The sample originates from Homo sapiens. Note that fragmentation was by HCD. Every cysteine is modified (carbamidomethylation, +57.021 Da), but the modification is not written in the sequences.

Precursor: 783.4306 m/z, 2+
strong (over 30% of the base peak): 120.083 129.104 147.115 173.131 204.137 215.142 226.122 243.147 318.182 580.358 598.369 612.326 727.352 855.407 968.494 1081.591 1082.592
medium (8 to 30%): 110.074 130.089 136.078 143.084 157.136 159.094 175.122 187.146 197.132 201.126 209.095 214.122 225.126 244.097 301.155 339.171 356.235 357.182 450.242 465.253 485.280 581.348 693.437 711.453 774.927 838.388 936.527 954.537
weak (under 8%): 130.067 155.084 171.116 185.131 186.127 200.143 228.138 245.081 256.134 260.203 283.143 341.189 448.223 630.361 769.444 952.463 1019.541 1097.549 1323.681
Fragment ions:
129.10 y1-18
968.49 y8
1082.59 y9 13C
1081.59 y9
727.35 y6
318.18 y3
120.08 imm F
855.41 y7
204.14 y2
147.12 y1
612.33 y5
465.25 y4
357.18 int. LQD
130.09 y1-17
838.39 y7-17
301.16 y3-17
356.24 b3
448.22 y4-17
186.13 y2-18
Peptide: KVQKLLQDFFNGK via the M+1 peak
Assignment confidence: 80%
Could also be: KVQ[+0.9840]KLLQDFFNGK (10%)
The 1 Da shift has two readings: isotope or deamidation.
Protein: Heat shock 70 kDa protein 6 (HSPA6, P17066) | Location: 347-359 | Organism: Homo sapiens | Observed mass: 1564.847 Da (M+1 peak)